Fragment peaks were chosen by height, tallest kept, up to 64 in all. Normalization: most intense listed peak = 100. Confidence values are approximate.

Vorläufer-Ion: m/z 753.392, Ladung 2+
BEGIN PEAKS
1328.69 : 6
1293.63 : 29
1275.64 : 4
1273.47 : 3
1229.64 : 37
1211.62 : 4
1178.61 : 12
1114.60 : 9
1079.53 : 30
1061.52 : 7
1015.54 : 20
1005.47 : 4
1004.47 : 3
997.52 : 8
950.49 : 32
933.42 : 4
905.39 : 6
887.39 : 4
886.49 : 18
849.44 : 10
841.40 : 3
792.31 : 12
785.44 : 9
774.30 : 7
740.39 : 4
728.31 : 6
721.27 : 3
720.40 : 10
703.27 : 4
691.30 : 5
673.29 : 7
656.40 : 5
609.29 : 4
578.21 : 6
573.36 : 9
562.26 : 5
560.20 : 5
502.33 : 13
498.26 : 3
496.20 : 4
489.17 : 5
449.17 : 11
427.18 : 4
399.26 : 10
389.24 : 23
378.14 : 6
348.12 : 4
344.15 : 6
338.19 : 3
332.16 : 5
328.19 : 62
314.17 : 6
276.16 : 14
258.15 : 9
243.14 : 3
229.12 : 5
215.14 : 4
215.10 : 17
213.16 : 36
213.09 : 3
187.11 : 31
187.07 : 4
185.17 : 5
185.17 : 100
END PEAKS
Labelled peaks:
mz,ion
276.16,y2
389.24,y3
502.33,y4
573.36,y5
720.40,y6
849.44,y7
950.49,y8
1079.53,y9
1178.61,y10
1293.63,y11
213.16,b2
328.19,b3
933.42,b8
1004.47,b9
258.15,y2-H2O
656.40,y6-CH4SO
785.44,y7-CH4SO
886.49,y8-CH4SO
1015.54,y9-CH4SO
1061.52,y9-H2O
1114.60,y10-CH4SO
1229.64,y11-CH4SO
1328.69,y12-CH4SO
185.17,a2
187.11,VD-CO internal
215.10,VD internal
215.14,IE-CO internal
229.12,VE internal
243.14,IE internal
314.17,VDV internal
332.16,M(ox)AI internal
344.15,DVE internal
348.12,EM(ox)A internal
378.14,TEM(ox) internal
449.17,TEM(ox)A internal
1005.47,b9 isotope
First choice: IVDVETEM(ox)AIIEK
ID confidence: very high
Matched intensity: 81% | Backbone bonds with an ion: 10 of 12 | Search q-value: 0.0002 | Source protein: magnesium chelatase (CT1955, H2VFJ5) | Location: 690-702 | Protein's organism: Chlorobaculum tepidum | Residues whose order the peaks leave open: I1-V2, E12-K13

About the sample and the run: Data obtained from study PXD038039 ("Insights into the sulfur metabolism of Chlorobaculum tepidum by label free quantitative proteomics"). Species of origin: Chlorobaculum tepidum TLS. Conditions of this sample: material: extracellular sulfur globules; time: 40 hours post incubation. The peptides result from digestion with trypsin. Fragmentation was carried out by HCD.